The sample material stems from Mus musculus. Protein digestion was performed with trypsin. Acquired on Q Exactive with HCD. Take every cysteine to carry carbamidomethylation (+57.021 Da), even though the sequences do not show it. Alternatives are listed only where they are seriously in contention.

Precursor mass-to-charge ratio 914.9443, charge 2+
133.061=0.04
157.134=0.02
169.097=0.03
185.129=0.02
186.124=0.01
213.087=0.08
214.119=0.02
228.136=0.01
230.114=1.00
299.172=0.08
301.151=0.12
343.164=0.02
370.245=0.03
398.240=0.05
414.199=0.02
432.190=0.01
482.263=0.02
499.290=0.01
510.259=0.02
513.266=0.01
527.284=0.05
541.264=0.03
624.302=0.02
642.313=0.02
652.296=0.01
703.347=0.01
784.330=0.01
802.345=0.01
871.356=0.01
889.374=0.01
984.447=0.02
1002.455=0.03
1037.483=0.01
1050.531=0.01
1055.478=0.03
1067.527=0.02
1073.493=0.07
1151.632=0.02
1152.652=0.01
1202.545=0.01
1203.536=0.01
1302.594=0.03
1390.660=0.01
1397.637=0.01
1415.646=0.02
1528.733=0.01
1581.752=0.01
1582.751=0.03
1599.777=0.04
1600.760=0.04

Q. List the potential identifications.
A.
* ALNVEPDGTGLTCSLAPN 0.98

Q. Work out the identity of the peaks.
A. 133.061 -> y1, 230.114 -> y2, 301.151 -> y3, 1302.594 -> y13, 185.129 -> b2, 299.172 -> b3, 398.240 -> b4, 527.284 -> b5, 1415.646 -> b14, 1528.733 -> b15, 1599.777 -> b16, 213.087 -> y2-17, 1073.493 -> y11-17, 510.259 -> b5-17, 1397.637 -> b14-18, 1581.752 -> b16-18, 1582.751 -> b16-17, 157.134 -> a2, 370.245 -> a4, 499.290 -> a5, 169.097 -> internal AP, 186.124 -> internal NV-28, 214.119 -> internal NV, 228.136 -> internal LN, 343.164 -> internal NVE, 432.190 -> internal GLTC, 541.264 -> internal PDGTGL

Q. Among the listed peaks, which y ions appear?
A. y1, y2, y3 and y13.